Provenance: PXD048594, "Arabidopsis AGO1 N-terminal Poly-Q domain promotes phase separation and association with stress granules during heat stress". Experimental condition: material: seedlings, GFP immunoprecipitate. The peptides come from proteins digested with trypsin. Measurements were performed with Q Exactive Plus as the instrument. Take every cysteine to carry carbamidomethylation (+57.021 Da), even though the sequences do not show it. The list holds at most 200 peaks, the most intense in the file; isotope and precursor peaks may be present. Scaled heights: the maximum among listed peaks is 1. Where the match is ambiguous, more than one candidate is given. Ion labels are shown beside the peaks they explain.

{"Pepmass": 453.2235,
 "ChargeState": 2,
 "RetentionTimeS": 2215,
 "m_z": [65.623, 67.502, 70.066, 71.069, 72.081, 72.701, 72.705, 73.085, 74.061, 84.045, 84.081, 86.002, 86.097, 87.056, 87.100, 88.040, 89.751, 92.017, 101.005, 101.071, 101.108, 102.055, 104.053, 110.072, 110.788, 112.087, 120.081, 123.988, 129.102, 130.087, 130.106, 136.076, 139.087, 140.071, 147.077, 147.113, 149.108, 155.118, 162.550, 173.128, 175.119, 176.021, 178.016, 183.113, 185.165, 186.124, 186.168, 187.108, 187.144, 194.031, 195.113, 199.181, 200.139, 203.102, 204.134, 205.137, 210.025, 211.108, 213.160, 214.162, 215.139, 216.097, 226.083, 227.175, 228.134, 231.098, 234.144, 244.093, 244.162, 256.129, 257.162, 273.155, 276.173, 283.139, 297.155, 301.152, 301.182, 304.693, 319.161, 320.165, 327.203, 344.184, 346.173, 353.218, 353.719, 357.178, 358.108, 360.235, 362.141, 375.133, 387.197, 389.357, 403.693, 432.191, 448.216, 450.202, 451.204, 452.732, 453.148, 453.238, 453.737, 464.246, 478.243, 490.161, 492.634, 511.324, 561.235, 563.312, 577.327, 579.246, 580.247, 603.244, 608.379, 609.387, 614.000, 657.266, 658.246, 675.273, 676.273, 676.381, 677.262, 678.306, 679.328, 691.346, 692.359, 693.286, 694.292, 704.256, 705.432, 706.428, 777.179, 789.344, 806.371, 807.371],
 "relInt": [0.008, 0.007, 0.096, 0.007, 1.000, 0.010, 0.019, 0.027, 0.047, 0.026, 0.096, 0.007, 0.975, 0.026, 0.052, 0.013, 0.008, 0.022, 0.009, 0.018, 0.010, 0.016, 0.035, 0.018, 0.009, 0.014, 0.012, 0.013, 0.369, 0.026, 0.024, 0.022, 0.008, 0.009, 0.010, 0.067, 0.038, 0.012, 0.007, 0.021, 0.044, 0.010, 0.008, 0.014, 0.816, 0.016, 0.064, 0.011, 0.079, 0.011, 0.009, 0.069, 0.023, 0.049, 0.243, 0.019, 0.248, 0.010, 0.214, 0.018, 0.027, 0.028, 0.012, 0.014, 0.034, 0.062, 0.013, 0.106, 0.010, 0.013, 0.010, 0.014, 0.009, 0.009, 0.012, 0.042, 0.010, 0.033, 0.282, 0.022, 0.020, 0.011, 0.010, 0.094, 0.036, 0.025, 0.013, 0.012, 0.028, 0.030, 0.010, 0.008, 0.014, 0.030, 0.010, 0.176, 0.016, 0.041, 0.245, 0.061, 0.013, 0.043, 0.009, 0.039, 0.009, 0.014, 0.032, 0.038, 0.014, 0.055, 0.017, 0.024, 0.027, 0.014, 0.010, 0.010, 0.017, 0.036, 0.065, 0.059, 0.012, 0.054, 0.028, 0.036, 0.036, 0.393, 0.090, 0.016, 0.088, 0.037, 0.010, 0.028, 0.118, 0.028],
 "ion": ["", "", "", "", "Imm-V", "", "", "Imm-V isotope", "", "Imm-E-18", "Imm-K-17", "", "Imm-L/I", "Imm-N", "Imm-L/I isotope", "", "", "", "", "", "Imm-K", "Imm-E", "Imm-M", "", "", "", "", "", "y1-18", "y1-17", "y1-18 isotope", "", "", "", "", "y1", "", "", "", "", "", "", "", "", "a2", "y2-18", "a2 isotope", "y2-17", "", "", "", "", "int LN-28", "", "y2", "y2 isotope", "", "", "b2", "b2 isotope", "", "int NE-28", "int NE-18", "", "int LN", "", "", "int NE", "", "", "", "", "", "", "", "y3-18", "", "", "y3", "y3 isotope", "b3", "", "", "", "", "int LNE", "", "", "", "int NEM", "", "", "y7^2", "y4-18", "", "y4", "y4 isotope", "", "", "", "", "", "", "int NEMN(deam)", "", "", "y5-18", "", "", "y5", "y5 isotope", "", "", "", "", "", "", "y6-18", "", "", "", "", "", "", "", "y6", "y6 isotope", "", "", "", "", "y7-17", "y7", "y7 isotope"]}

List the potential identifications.
VLNEMN(deam)GK
Confidence: 99%

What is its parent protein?
Polyadenylate-binding protein 4 (PAB4, O22173), residues 384 to 391; it is shared, with other genes numbering 1.

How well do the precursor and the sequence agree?
m/z (calc) = 453.2235; error = 0.0 ppm.

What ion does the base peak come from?
m/z 72.081 is due to Imm-V, that is, the immonium ion of valine.